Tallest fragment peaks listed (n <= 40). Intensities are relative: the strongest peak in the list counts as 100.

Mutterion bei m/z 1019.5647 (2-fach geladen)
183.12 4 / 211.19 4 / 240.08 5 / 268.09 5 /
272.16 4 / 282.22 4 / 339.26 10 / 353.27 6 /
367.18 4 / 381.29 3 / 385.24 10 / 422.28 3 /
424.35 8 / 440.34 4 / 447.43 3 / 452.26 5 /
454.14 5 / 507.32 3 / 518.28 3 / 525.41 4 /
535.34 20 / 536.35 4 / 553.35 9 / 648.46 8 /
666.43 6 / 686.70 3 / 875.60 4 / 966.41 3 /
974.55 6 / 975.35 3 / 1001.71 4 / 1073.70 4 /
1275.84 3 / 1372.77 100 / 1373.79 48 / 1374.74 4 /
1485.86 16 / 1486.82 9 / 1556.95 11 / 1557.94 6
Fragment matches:
mz,ion
385.24,y3 +IPR
875.60,y7
974.55,y8 +V
1073.70,y9 +V
1372.77,y12 +PSD
1485.86,y13 +I
1556.95,y14 +A
553.35,b6
666.43,b7 +I
367.18,y3-H2O
535.34,b6-H2O
648.46,b7-H2O
525.41,a6
1373.79,y12 isotope
1486.82,y13 isotope
1557.94,y14 isotope
Ranked matches:
- TLGPIAIPSDVVFVEDIPR, probability 0.99
Mods: none
Mass error: +0.1 ppm
Matched intensity: 71%
Cleavages seen: 7 of 18
Organism: Methanothrix soehngenii
Neutral mass: 2037.115 Da
Residues whose order the peaks leave open: T1-I5, P8-D10, F13-D16, I17-R19

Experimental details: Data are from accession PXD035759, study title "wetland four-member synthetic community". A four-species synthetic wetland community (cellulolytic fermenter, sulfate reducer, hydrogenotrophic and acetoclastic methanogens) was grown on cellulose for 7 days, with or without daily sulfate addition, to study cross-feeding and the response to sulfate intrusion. Conditions of this sample: organism: Ruminiclostridium cellulolyticum + Desulfovibrio vulgaris + Methanospirillum hungatei + Methanosaeta concilii; strain: H10 + Hildenborough + JF-1 + GP6; material: cells (quad-culture cell pellet); medium: modified VM medium with 10 g/L cellulose. Protease used: trypsin. Acquisition details: instrument LTQ Orbitrap Elite, fragmentation HCD. Fragment masses are of low resolution, good to about 0.5 m/z.